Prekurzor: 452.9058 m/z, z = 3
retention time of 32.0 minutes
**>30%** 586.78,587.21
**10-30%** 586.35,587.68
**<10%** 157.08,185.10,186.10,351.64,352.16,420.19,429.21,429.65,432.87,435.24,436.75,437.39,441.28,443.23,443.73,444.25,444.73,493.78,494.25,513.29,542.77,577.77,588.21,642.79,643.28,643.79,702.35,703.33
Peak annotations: no assignments
Shortlist: unidentified
Observed mass: 1355.696 Da

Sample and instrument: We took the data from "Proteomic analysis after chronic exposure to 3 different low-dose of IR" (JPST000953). Sample details: organism: Oryzias latipes; material: whole body. Digest: trypsin. The fragment scans are low resolution (about ±0.5 m/z).